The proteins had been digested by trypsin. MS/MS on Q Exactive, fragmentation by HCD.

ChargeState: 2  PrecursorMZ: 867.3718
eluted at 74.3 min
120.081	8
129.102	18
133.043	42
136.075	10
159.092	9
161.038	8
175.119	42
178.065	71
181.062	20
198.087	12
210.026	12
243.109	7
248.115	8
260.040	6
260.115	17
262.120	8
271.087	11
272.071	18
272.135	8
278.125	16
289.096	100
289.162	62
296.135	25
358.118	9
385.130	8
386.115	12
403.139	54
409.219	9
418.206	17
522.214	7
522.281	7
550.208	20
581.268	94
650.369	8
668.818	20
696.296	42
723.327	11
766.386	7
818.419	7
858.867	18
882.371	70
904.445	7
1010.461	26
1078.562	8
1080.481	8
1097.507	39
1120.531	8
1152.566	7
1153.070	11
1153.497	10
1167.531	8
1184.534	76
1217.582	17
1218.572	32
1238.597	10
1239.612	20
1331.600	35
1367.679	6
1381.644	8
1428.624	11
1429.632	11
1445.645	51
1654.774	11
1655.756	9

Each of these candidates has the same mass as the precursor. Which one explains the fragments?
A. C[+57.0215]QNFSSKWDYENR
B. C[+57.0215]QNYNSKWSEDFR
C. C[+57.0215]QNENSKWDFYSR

C[+57.0215]QNFSSKWDYENR, choice A. The b and y ions that match come to 15 for A, 6 for B and 6 for C.

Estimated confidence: very strong, 99%
Peak identities: {"120.081": "Imm-F", "133.043": "a1", "136.075": "Imm-Y", "159.092": "Imm-W", "175.119": "y1", "243.109": "internal QN", "262.120": "internal NF", "271.087": "b2-H2O", "272.071": "b2-NH3", "272.135": "y2-NH3", "289.096": "b2", "289.162": "y2", "385.130": "b3-H2O", "386.115": "b3-NH3", "403.139": "b3", "418.206": "y3", "522.214": "a4", "550.208": "b4", "581.268": "y4", "696.296": "y5", "723.327": "y11++", "882.371": "y6", "1010.461": "y7", "1080.481": "y8-NH3", "1097.507": "y8", "1184.534": "y9", "1331.600": "y10", "1428.624": "y11-NH3", "1429.632": "y11-NH3 isotope", "1445.645": "y11"}
Probably co-isolated: ASHPTSVHKWSYPSESNLEQASR (3+, m/z 866.75): b3 296.135, y8 904.445, y10 1120.531, y11 1217.582